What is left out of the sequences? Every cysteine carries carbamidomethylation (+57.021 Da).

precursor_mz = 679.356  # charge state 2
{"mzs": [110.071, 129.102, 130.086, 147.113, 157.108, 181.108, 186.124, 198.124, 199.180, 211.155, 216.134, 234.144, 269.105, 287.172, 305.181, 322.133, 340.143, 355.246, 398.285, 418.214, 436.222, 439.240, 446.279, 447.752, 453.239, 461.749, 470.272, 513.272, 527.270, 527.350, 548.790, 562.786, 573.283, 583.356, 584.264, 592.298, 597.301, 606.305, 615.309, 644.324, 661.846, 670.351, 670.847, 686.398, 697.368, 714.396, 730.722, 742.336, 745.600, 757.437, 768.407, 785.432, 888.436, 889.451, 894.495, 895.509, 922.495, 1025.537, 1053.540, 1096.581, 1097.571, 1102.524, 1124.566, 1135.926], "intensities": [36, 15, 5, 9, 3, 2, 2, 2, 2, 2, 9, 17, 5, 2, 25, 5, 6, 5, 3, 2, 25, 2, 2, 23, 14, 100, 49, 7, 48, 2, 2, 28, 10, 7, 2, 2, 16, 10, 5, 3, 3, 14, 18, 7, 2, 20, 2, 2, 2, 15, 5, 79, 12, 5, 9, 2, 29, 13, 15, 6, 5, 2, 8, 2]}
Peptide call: RVVDLMAHMASK
Chance of being right: 0.99
Modifications: none
Identified fragments: 461.749 is b(8)^2+; 785.432 is b(7); 470.272 is b(4); 527.270 is b(9)^2+; 110.071 is immonium H; 922.495 is b(8); 562.786 is b(10)^2+; 305.181 is y(3); 436.222 is y(4); 714.396 is b(6); 670.847 is prec-17^2+; 234.144 is y(2); 597.301 is b(11)-18^2+; 757.437 is a(7); 1053.540 is b(9); 129.102 is y(1)-18; 670.351 is prec-18^2+; 1025.537 is a(9); 888.436 is y(8); 606.305 is b(11)^2+; 573.283 is y(5); 894.495 is a(8); 147.113 is y(1); 216.134 is y(2)-18; 1124.566 is b(10); 583.356 is b(5); 686.398 is a(6); 1096.581 is a(10); 340.143 is internal MAH; 269.105 is internal HM; 768.407 is b(7)-17; 130.086 is y(1)-17; 355.246 is b(3); 644.324 is y(6); 697.368 is b(6)-17; 287.172 is y(3)-18; 592.298 is y(11)-18^2+; 418.214 is y(4)-18

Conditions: Organism(s): Homo sapiens. Fragmentation type: HCD.